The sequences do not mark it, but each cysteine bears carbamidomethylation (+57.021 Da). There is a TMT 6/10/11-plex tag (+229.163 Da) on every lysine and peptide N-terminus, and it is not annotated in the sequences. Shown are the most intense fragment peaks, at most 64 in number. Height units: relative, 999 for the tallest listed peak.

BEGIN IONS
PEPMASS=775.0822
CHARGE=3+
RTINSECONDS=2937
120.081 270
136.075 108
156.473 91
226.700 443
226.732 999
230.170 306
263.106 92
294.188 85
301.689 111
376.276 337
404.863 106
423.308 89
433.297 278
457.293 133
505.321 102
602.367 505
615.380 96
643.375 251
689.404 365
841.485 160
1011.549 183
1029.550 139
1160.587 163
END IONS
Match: LNWPTSTMIFDVSPEK, 99%
Molecular formula: C101[13C]8H169N21[15N]2O30S
Precursor mass error: -3.8 ppm
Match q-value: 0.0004
Residues the ladder does not order: L1-N2, P4-T5, S6-T7, I9-V12
Marked peaks: 120.081 (F immonium) | 230.170 (intact tag) | 263.106 (internal FD) | 301.689 (y_3 2+) | 376.276 (y_1) | 457.293 (b_2) | 505.321 (y_2) | 602.367 (y_3) | 615.380 (a_3) | 643.375 (b_3) | 689.404 (y_4) | 841.485 (b_5) | 1011.549 (b_7-H2O) | 1029.550 (b_7) | 1160.587 (b_8)

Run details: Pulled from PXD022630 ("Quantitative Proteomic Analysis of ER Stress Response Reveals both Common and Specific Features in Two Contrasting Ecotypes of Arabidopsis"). The sample analysed here came from Arabidopsis thaliana. Conditions of this sample: material: whole seedlings. Cleavage enzyme: trypsin. Recorded with HCD fragmentation (instrument: Q Exactive).